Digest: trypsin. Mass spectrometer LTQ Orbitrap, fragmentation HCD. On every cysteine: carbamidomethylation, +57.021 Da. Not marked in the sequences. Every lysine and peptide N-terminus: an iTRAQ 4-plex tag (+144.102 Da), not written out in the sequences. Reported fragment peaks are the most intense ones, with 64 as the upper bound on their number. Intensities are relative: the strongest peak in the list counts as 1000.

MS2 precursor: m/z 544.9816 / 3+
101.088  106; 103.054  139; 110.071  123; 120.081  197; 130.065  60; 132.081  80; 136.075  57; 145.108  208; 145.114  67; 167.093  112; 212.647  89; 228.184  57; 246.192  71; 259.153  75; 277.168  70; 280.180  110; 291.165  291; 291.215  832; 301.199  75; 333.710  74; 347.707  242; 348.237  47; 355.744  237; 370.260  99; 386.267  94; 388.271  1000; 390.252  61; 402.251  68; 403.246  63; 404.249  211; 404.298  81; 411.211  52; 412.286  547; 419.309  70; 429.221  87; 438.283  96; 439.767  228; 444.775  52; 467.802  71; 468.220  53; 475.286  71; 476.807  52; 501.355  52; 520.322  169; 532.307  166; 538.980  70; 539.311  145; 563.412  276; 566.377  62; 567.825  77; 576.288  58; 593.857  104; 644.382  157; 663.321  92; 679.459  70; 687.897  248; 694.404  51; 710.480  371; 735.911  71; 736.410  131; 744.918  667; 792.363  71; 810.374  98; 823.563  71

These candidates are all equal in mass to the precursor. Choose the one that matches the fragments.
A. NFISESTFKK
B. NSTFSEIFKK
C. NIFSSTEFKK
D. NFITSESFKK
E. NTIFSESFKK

Best fit: B
Looking at matched b and y ions, we get 6 for A, 13 for B, 6 for C, 6 for D and 6 for E.

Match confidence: 99%
Ion assignments:
- 120.081: immonium F
- 145.108: cleaved tag
- 259.153: b1
- 291.215: y1
- 355.744: y3(2+)
- 412.286: y4(2+)
- 429.221: b3-H2O
- 467.802: y5-H2O(2+)
- 476.807: y5(2+)
- 520.322: y6(2+)
- 538.980: parent-H2O(3+)
- 539.311: parent-NH3(3+)
- 563.412: y2
- 576.288: b4-H2O
- 593.857: y7(2+)
- 644.382: y8(2+)
- 663.321: b5-H2O
- 687.897: y9(2+)
- 710.480: y3
- 792.363: b6-H2O
- 810.374: b6
- 823.563: y4